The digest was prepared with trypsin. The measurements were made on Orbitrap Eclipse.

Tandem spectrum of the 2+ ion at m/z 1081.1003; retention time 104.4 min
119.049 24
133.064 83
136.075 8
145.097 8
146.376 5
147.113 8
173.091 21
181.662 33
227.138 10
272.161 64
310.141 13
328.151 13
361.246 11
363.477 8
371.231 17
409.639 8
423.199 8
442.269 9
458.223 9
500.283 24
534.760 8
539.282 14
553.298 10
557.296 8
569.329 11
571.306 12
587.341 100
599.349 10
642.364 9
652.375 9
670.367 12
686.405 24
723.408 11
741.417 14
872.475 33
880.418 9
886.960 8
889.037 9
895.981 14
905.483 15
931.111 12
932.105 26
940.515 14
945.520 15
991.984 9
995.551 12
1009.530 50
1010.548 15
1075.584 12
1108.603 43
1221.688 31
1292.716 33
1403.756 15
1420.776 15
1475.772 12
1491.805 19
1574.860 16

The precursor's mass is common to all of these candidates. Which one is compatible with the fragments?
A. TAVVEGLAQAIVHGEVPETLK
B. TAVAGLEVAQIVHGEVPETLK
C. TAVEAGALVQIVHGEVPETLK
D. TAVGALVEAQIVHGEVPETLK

(A)
Looking at matched b and y ions, we get 22 for A, 16 for B, 14 for C and 16 for D.

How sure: 99%
Ion assignments:
* 145.097 = a2+
* 147.113 = y1+
* 173.091 = b2+
* 272.161 = b3+
* 310.141 = internal PET-H2O
* 328.151 = internal PET
* 361.246 = y3+
* 371.231 = b4+
* 423.199 = internal VHGE
* 539.282 = b6-H2O+
* 557.296 = b6+
* 569.329 = y5-H2O+
* 587.341 = y5+
* 652.375 = b7-H2O+
* 670.367 = b7+
* 686.405 = y6+
* 723.408 = b8-H2O+
* 741.417 = b8+
* 872.475 = y8+
* 895.981 = y17++
* 940.515 = b10+
* 945.520 = y18++
* 1009.530 = y9+
* 1108.603 = y10+
* 1221.688 = y11+
* 1292.716 = y12+
* 1403.756 = y13-NH3+
* 1420.776 = y13+
* 1475.772 = b15+
* 1491.805 = y14+
* 1574.860 = b16+